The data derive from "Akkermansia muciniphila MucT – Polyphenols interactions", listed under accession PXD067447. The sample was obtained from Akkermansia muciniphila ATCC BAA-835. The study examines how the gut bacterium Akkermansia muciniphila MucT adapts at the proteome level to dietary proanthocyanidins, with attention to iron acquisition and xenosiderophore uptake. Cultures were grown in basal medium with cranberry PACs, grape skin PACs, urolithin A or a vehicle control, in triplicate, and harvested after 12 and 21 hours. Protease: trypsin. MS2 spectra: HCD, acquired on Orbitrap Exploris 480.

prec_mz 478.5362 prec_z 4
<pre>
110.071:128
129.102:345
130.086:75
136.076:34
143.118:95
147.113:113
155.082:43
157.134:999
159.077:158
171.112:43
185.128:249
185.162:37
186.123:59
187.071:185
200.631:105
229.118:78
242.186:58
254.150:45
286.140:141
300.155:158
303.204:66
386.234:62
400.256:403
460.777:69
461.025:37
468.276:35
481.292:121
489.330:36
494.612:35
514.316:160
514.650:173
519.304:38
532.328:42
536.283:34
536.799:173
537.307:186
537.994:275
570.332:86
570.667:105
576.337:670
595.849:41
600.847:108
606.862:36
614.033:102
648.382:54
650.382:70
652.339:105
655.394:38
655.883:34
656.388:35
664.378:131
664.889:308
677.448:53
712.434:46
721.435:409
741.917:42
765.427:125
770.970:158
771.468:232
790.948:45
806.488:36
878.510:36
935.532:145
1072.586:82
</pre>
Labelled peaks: 147.113 y1 +K, 303.204 y3 +GV, 400.256 y4 +P, 200.631 y4++, 652.339 y6 +DH, 765.427 y7 +L, 878.510 y8 +L, 935.532 y9 +G, 1072.586 y10 +H, 536.799 y10++, 600.847 y11++ +K, 664.889 y12++ +K, 721.435 y13++ +L, 481.292 y13+++, 770.970 y14++ +V, 514.316 y14+++, 806.488 y15++ +A, 537.994 y15+++, 576.337 y16+++ +D, 614.033 y17+++ +L, 460.777 y17++++, 185.128 b2 +AL, 300.155 b3 +D, 129.102 y1-H2O, 130.086 y1-NH3, 655.883 y12-H2O++, 712.434 y13-H2O++, 157.134 a2, 143.118 int AV-CO, 155.082 int PG, 159.077 int DA-CO, 171.112 int AV, 187.071 int DA, 229.118 int LD, 242.186 int LK, 254.150 int PGV, 286.140 int DAV, 110.071 imm(H), 461.025 y17++++ 13C, 514.650 y14+++ 13C, 656.388 y12-H2O++ 13C, 771.468 y14++ 13C
ID: ALDAVLKKHGLLDHPGVK
Match confidence: 0.99
Error: +2.9 ppm; Intensity explained: 85%; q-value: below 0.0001; Source protein: Redoxin domain protein (Amuc_0260, B2UMF4); Taxon: Akkermansia muciniphila; Residues the ladder does not order: D13-H14, G16-V17